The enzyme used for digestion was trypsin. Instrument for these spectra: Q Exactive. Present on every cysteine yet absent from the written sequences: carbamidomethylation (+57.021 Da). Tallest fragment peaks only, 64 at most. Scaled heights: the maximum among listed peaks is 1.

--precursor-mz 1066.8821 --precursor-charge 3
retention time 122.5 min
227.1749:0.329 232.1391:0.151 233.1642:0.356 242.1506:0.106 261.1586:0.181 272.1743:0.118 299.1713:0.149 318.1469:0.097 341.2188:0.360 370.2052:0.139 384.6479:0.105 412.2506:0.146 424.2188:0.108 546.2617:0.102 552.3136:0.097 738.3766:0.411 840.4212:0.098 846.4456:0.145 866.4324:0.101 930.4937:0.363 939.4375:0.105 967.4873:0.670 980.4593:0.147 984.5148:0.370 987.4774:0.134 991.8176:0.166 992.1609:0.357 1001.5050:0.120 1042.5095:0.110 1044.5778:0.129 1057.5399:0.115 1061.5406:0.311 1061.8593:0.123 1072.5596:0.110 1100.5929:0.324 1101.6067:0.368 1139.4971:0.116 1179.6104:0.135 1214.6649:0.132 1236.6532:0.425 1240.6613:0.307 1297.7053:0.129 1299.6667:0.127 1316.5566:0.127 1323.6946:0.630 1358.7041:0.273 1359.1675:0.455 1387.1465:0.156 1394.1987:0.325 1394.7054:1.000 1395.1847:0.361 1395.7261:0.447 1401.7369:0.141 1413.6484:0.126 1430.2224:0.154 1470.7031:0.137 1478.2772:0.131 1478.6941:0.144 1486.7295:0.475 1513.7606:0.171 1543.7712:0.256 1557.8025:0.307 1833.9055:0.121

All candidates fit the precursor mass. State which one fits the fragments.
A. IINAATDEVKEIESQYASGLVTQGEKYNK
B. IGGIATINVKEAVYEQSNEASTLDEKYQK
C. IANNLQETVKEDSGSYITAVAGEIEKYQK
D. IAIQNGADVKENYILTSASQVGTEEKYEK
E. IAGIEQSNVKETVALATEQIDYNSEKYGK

A; IINAATDEVKEIESQYASGLVTQGEKYNK. A count of matched b and y ions gives 17 for A, 3 for B, 2 for C, 0 for D and 1 for E.

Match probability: 99%
Peak labels:
1394.7054 y13
967.4873 y8
1323.6946 y12
1486.7295 y27++
1236.6532 y11
738.3766 y6
341.2188 b3
227.1749 b2
1394.1987 y25++
1557.8025 y14
261.1586 y2
1513.7606 b14
299.1713 INA internal
412.2506 b4
370.2052 INAA internal
1297.7053 b12
1001.5050 b19-H2O++
424.2188 y3
866.4324 y7
552.3136 y4